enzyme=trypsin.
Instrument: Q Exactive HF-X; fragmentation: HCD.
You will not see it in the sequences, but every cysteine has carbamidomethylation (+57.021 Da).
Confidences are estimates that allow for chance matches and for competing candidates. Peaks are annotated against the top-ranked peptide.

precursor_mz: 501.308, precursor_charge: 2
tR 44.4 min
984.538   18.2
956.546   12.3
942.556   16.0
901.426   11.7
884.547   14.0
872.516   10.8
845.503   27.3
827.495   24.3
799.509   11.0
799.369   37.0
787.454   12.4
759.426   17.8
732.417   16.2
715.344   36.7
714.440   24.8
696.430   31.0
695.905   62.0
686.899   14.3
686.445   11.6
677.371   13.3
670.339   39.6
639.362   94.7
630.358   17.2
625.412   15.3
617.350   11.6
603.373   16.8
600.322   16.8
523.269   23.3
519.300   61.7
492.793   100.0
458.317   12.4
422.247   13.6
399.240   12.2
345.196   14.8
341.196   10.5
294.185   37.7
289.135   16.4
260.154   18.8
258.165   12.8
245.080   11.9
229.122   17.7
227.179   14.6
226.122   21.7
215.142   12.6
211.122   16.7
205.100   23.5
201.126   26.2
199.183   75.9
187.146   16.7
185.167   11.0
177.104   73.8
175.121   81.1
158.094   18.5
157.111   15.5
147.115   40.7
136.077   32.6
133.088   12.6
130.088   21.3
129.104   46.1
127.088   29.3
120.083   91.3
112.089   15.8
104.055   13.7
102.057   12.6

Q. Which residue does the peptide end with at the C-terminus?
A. Arginine (R)

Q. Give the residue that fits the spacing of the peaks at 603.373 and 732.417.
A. The residue matching the gap of 129.044 is glutamate (E), residue mass 129.043.

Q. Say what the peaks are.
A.
175.12,y1
603.37,y5
732.42,y6
845.50,y7
399.24,b3
625.41,b5
827.50,b7
157.11,y1-H2O
158.09,y1-NH3
289.14,y2-NH3
492.79,prec-NH3(2+)
102.06,immonium E
104.06,immonium M
112.09,immonium R-NH3

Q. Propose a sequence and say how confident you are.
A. RLEILAMR (0.99)
Another precursor seems to contribute: IIARPYLGTPGAFK (3+, m/z 501.97): y1 147.12, b2 227.18, y2 294.19, y4 422.25, y5 519.30, y7 677.37, b6 714.44, b8 884.55